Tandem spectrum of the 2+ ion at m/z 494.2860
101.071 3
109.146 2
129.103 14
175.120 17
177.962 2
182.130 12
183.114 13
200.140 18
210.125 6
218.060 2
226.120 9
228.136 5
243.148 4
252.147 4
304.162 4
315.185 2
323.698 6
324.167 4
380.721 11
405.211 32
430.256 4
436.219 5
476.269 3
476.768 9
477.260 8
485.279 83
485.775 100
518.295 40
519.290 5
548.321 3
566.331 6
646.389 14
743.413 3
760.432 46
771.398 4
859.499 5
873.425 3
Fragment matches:
mz,ion
101.071,a1
175.120,y1
200.140,a2
210.125,b2-18
228.136,b2
243.148,internal NK
304.162,y2
315.185,y5-17^2+
323.698,y5^2+
324.167,b3-18
380.721,y6^2+
405.211,y3
430.256,y7^2+
485.279,precursor-18^2+
485.775,precursor-17^2+
518.295,y4
566.331,b5-17
646.389,y5
743.413,y6-17
760.432,y6
859.499,y7
Assignment: QVNKITER [0.99]
Modifications: none
Elemental formula: C41H74N14O14
Calculated mass: 986.5509 Da
Backbone bonds with an ion: 7 of 7

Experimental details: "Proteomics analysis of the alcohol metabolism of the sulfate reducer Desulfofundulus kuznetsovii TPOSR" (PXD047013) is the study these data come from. The specimen is from Desulfofundulus sp. TPOSR. Sample details: strain: TPOSR (DSM 110707); genome: GCF_011393055.1; material: cells; treatment: lactate (20 mM) as electron donor; time: mid-exponential phase. Protease used: trypsin. Instrument: Orbitrap Exploris 480; fragmentation: HCD.